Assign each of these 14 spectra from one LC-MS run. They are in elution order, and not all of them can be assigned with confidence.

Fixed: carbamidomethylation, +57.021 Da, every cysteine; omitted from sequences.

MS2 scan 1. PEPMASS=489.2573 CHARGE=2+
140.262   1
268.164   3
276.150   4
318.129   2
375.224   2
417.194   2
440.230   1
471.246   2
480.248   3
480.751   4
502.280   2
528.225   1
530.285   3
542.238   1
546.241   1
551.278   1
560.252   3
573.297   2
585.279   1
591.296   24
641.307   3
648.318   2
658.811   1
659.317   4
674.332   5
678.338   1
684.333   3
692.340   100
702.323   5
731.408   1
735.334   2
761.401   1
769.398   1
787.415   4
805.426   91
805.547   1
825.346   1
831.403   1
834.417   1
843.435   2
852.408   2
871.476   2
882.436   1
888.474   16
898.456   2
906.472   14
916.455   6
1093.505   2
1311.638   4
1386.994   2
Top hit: ATLTTDVEK
Confidence: firm, 99%
Chemical formula: C41H72N10O17
Mass error: -7.8 ppm
Share of listed intensity explained: 79%
Bond coverage: 7 of 8
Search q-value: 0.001
Precursor neutral mass: 976.500 Da
Order not shown by the fragments: T5-D6
Ion assignments: 268.164 [b3-H2O+], 276.150 [y2+], 318.129 [TTD internal], 375.224 [y3+], 417.194 [TTDV internal], 480.248 [parent-H2O++], 480.751 [parent-NH3++], 585.279 [b6-H2O+], 591.296 [y5+], 674.332 [y6-H2O+], 692.340 [y6+], 787.415 [y7-H2O+], 805.426 [y7+], 831.403 [b8+], 888.474 [y8-H2O+], 906.472 [y8+]

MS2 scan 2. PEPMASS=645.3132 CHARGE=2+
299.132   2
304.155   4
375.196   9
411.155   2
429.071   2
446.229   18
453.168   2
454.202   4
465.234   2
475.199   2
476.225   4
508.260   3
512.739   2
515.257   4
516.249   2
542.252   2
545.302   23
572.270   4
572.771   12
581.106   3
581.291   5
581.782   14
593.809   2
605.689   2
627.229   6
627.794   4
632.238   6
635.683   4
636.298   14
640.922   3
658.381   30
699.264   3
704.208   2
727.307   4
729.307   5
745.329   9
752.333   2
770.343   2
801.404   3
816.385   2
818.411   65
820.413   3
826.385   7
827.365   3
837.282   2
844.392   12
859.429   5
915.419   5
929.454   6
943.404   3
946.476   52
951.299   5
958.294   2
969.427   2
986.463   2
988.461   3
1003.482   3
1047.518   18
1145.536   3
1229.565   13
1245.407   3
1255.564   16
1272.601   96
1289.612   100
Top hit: GANTQCIVAAER
Confidence: firm, 99%
Chemical formula: C51H88N18O19S
Mass error: -5.8 ppm
Share of listed intensity explained: 64%
Bond coverage: 9 of 11
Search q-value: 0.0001
Precursor neutral mass: 1288.612 Da
Order not shown by the fragments: G1-A2, E11-R12
Ion assignments: 304.155 [y2+], 375.196 [y3+], 446.229 [y4+], 454.202 [b5-H2O+], 465.234 [y8-NH3++], 515.257 [y9-H2O++], 545.302 [y5+], 572.270 [y10-H2O++], 572.771 [y10-NH3++], 581.291 [y10++], 632.238 [b6+], 636.298 [parent-H2O++], 658.381 [y6+], 727.307 [b7-H2O+], 745.329 [b7+], 801.404 [y7-NH3+], 818.411 [y7+], 826.385 [b8-H2O+], 827.365 [b8-NH3+], 844.392 [b8+], 915.419 [b9+], 929.454 [y8-NH3+], 946.476 [y8+], 969.427 [b10-NH3+], 986.463 [b10+], 1047.518 [y9+], 1289.612 [parent+]

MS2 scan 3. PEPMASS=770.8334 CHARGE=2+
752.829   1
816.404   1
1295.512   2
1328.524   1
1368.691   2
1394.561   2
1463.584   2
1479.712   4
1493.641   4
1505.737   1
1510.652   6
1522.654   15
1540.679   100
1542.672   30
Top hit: IVSGVSEPSEEQVK + an iron(III) ion in place of three protons (+52.911 Da) (site open)
Confidence: tentative, 40%
Precursor neutral mass: 1539.652 Da
Ion assignments: 816.404 [y7+], 1295.512 [b12+], 1328.524 [y12+], 1394.561 [b13+], 1540.679 [parent+]

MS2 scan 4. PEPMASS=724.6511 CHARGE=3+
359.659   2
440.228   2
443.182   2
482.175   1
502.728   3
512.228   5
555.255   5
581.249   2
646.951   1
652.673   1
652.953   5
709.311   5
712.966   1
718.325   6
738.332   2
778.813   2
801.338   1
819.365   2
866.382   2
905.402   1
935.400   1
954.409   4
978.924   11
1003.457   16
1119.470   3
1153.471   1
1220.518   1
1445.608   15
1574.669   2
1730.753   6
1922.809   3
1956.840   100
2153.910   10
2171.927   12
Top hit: NTPEGVEPETDPSTYN[+0.9840]GHAR
Confidence: good, 90%
Chemical formula: C90H134N26O37
Mass error: -4.1 ppm
Share of listed intensity explained: 84%
Bond coverage: 9 of 19
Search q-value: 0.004
Precursor neutral mass: 2170.931 Da
Order not shown by the fragments: N1-T2, P3-E4, G5-V6, P8-D11, P12-S13, G17-R20
Ion assignments: 359.659 [y6++], 440.228 [y4+], 482.175 [b5-NH3+], 512.228 [PEGVE internal], 555.255 [y5+], 581.249 [b6-NH3+], 652.953 [y18+++], 709.311 [b7-H2O+], 718.325 [y6+], 778.813 [y14-H2O++], 819.365 [y7+], 935.400 [b9-H2O+], 978.924 [y18++], 1003.457 [y9+], 1445.608 [y13+], 1574.669 [y14+], 1730.753 [y16+], 1956.840 [y18+], 2171.927 [parent+]

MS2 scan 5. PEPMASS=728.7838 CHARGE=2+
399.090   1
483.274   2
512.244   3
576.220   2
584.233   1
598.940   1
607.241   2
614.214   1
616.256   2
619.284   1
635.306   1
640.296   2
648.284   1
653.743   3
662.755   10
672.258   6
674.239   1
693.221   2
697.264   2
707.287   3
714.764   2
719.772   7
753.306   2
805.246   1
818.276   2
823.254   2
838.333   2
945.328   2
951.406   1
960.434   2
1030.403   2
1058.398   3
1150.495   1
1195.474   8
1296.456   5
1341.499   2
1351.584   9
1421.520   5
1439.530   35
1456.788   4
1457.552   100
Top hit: VGSEYVEQIHEN plus an iron(III) ion in place of three protons (+52.911 Da), site not determined
Confidence: good, 90%
Precursor neutral mass: 1455.553 Da
Ion assignments: 512.244 [y4+], 635.306 [b6+], 640.296 [y5+], 653.743 [b11-H2O++], 662.755 [b11++], 719.772 [parent-H2O++], 805.246 [y6-NH3+], 945.328 [b8+], 1030.403 [a9+], 1058.398 [b9+], 1195.474 [b10+]

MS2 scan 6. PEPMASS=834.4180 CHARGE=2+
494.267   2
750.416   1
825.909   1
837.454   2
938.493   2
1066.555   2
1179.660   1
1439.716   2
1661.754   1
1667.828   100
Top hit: LDEMLQTSQKPLQH
Confidence: good, 90%
Chemical formula: C71H118N20O24S
Mass error: -8.0 ppm
Share of listed intensity explained: 98%
Bond coverage: 6 of 13
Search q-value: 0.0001
Precursor neutral mass: 1666.821 Da
Order not shown by the fragments: L1-D2, E3-L5, Q9-K10, P11-H14
Ion assignments: 494.267 [y4+], 750.416 [y6+], 825.909 [parent-NH3++], 837.454 [y7+], 938.493 [y8+], 1066.555 [y9+], 1439.716 [y12+], 1667.828 [parent+]

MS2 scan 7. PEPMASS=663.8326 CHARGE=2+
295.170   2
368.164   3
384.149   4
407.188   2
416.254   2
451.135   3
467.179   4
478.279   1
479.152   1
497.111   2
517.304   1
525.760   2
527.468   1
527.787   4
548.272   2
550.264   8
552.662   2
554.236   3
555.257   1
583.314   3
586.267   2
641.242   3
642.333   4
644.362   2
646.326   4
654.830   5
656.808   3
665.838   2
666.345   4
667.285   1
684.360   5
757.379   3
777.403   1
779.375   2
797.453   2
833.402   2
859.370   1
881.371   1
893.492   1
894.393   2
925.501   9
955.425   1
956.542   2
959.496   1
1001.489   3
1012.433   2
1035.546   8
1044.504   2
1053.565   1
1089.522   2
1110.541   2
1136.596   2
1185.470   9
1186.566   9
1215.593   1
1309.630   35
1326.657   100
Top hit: N[+0.9840]GTQQLTDALHK
Confidence: good, 85%
Chemical formula: C55H91N17O21
Mass error: -5.2 ppm
Share of listed intensity explained: 49%
Bond coverage: 5 of 11
Precursor neutral mass: 1325.651 Da
Order not shown by the fragments: N1-T3, Q5-L6, A9-K12
Ion assignments: 384.149 [b4-H2O+], 583.314 [y5+], 654.830 [parent-H2O++], 666.345 [y6-H2O+], 684.360 [y6+], 859.370 [b8+], 925.501 [y8+], 1035.546 [y9-H2O+], 1053.565 [y9+], 1136.596 [y10-H2O+], 1326.657 [parent+]

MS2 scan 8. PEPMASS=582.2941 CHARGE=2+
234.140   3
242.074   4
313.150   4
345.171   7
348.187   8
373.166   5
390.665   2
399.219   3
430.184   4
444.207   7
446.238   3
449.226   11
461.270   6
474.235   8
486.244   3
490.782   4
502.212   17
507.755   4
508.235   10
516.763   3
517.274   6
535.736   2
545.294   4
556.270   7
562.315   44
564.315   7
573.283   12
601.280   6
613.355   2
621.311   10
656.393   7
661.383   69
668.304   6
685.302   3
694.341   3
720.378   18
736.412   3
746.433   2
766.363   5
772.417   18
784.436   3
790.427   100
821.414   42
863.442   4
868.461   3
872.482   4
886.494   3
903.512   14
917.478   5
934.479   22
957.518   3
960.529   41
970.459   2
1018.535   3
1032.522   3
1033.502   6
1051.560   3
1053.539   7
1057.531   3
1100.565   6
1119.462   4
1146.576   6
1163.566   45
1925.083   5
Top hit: DSGLEVLTNSK as its M+1 isotope
Confidence: firm, 98%
Chemical formula: C48H83N13O20
Share of listed intensity explained: 51%
Bond coverage: 6 of 10
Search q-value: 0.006
Precursor neutral mass: 1162.574 Da (M+1 peak)
Order not shown by the fragments: D1-S2, L7-T8, N9-K11
Ion assignments: 242.074 [b3-H2O+], 348.187 [y3+], 373.166 [b4+], 399.219 [GLEV internal], 502.212 [b5+], 545.294 [y5-NH3+], 562.315 [y5+], 573.283 [parent-NH3++], 601.280 [b6+], 661.383 [y6+], 772.417 [y7-H2O+], 790.427 [y7+], 886.494 [y8-NH3+], 903.512 [y8+], 960.529 [y9+]

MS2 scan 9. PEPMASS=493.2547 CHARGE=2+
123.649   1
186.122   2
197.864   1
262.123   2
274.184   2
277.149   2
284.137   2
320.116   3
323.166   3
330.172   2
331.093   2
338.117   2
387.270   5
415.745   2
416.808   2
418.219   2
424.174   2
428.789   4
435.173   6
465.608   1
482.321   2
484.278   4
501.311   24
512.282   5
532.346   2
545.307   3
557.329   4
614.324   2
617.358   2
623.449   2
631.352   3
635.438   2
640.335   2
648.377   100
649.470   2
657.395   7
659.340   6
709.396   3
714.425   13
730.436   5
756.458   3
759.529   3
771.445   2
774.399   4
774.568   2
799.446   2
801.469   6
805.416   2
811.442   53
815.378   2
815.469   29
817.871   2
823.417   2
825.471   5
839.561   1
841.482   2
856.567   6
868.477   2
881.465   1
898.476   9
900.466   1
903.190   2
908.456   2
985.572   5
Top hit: SSYFNIVR
Confidence: firm, 99%
Chemical formula: C45H68N12O13
Mass error: -8.1 ppm
Share of listed intensity explained: 52%
Bond coverage: 6 of 7
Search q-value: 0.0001
Precursor neutral mass: 984.495 Da
Order not shown by the fragments: V7-R8
Ion assignments: 274.184 [y2+], 320.116 [b3-H2O+], 387.270 [y3+], 484.278 [y4-NH3+], 501.311 [y4+], 631.352 [y5-NH3+], 648.377 [y5+], 811.442 [y6+], 898.476 [y7+]

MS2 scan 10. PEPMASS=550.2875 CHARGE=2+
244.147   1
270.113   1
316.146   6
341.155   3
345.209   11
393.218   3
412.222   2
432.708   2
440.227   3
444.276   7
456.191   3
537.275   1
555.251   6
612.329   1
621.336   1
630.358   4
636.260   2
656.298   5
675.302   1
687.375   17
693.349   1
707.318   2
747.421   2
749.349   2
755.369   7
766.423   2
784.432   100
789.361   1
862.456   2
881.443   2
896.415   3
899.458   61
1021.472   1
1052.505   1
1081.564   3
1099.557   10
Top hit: SLDPGWVPTK
Confidence: firm, 99%
Chemical formula: C51H78N12O15
Mass error: -9.6 ppm
Share of listed intensity explained: 82%
Bond coverage: 6 of 9
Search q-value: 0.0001
Precursor neutral mass: 1098.560 Da
Order not shown by the fragments: S1-L2, P8-K10
Ion assignments: 316.146 [b3+], 341.155 [PGW internal], 345.209 [y3+], 440.227 [PGWV internal], 444.276 [y4+], 537.275 [PGWVP internal], 630.358 [y5+], 656.298 [b6+], 687.375 [y6+], 755.369 [b7+], 766.423 [y7-H2O+], 784.432 [y7+], 881.443 [y8-H2O+], 899.458 [y8+]

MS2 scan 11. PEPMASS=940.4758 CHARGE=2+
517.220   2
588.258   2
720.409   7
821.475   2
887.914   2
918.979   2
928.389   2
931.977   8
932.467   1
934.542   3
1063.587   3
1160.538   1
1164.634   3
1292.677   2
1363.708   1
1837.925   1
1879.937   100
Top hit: [+43.0058]-SATDVAQTELTPTHPIR
Confidence: speculative, 30%
Precursor neutral mass: 1878.937 Da
Ion assignments: 517.220 [b5+], 588.258 [b6+], 720.409 [y6+], 821.475 [y7+], 928.389 [b9-H2O+], 931.977 [parent-NH3++], 934.542 [y8+], 1063.587 [y9+], 1160.538 [b11+], 1164.634 [y10+], 1292.677 [y11+], 1363.708 [y12+], 1879.937 [parent+]

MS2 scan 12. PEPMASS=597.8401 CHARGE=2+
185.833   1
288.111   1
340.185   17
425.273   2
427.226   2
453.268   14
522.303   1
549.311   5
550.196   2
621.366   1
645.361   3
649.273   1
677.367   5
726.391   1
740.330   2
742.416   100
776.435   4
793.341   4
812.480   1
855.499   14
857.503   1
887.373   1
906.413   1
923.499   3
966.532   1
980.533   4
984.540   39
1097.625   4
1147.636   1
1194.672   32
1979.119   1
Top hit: PIEIPANATLR
Confidence: firm, 99%
Chemical formula: C53H91N15O16
Mass error: -9.3 ppm
Share of listed intensity explained: 85%
Bond coverage: 5 of 10
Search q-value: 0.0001
Precursor neutral mass: 1193.666 Da
Order not shown by the fragments: A6-R11
Ion assignments: 340.185 [b3+], 425.273 [a4+], 453.268 [b4+], 549.311 [y10++], 645.361 [y6+], 742.416 [y7+], 855.499 [y8+], 966.532 [y9-H2O+], 984.540 [y9+], 1097.625 [y10+], 1194.672 [parent+]

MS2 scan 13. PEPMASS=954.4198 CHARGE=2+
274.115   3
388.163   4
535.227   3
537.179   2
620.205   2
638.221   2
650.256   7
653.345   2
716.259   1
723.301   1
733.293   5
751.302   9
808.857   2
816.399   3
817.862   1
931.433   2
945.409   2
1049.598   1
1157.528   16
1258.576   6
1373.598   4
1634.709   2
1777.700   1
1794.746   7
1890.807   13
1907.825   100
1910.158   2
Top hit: ICNFDTPEDYETYLK
Confidence: firm, 99%
Chemical formula: C85H122N18O30S
Mass error: -2.3 ppm
Share of listed intensity explained: 86%
Bond coverage: 8 of 14
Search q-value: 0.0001
Precursor neutral mass: 1906.825 Da
Order not shown by the fragments: P7-E8, D9-Y10, E11-K15
Ion assignments: 388.163 [b3+], 535.227 [b4+], 537.179 [EDYE internal], 650.256 [b5+], 653.345 [y5+], 733.293 [b6-H2O+], 751.302 [b6+], 808.857 [y13-H2O++], 817.862 [y13++], 931.433 [y7+], 945.409 [parent-H2O++], 1157.528 [y9+], 1258.576 [y10+], 1373.598 [y11+], 1634.709 [y13+], 1777.700 [y14-NH3+], 1794.746 [y14+], 1907.825 [parent+]

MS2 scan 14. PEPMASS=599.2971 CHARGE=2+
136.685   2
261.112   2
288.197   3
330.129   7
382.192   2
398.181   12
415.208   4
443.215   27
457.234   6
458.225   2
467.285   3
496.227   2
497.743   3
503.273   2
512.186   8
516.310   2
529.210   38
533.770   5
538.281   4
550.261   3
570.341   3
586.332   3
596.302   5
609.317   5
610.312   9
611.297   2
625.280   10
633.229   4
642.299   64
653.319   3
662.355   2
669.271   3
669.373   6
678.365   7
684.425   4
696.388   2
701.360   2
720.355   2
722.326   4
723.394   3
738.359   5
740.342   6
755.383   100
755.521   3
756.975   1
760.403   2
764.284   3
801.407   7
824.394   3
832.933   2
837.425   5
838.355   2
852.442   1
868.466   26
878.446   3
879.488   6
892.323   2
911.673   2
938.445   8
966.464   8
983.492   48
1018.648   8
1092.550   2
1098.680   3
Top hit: DVDLLLMHNQ
Confidence: firm, 99%
Chemical formula: C51H84N14O17S
Mass error: -5.3 ppm
Share of listed intensity explained: 68%
Bond coverage: 6 of 9
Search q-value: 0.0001
Precursor neutral mass: 1196.580 Da
Order not shown by the fragments: D1-V2, H8-Q10
Ion assignments: 330.129 [b3+], 398.181 [y3+], 443.215 [b4+], 496.227 [LMHN internal], 512.186 [y4-NH3+], 529.210 [y4+], 538.281 [b5-H2O+], 625.280 [y5-NH3+], 642.299 [y5+], 669.373 [b6+], 738.359 [y6-NH3+], 755.383 [y6+], 868.466 [y7+], 966.464 [y8-NH3+], 983.492 [y8+]

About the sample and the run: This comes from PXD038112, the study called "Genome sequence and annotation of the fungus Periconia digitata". Origin (species): Periconia digitata. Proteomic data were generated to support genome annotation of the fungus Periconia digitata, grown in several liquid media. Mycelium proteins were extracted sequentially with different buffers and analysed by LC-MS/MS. The sample: strain: Y3 (CNCM I-4278); material: mycelium. Cleaved with trypsin. MS instrument: timsTOF Pro.